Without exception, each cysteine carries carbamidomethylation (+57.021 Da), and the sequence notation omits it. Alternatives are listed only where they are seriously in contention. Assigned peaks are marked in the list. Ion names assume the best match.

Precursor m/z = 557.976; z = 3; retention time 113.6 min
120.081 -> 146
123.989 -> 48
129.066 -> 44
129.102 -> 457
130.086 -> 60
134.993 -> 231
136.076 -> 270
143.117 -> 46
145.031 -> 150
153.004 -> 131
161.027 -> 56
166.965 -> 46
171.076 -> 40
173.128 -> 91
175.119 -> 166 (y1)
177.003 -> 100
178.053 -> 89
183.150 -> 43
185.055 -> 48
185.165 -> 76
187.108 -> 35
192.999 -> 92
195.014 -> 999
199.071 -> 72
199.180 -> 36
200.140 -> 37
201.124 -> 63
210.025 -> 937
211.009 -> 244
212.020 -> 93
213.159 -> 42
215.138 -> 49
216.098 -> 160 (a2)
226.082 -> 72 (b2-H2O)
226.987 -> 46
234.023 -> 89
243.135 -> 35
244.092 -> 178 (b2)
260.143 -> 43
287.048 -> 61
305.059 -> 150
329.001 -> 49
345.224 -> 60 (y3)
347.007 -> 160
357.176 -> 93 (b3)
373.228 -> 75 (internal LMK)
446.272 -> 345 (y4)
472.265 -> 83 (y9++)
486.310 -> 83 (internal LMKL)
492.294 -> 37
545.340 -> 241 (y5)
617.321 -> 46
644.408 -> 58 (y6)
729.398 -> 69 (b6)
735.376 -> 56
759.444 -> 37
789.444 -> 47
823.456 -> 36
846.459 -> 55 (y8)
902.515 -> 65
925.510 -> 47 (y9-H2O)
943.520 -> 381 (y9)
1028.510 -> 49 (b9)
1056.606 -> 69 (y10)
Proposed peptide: NELMKLPSDVVTAVR, probability 0.99
Mods: none
Elemental formula: C72H126N20O23S
Calculated monoisotopic mass: 1670.9025 Da
Bonds covered: 10 of 14
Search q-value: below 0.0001
From protein: Ornithine aminotransferase, mitochondrial (OAT, P04181)
Protein's organism: Homo sapiens
Order taken from the database: N1-E2, M4-K5, S8-D9, A13-V14

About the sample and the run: The study's record names Homo sapiens and Mus musculus. Proteins were proteolysed with trypsin. Spectra from Q Exactive.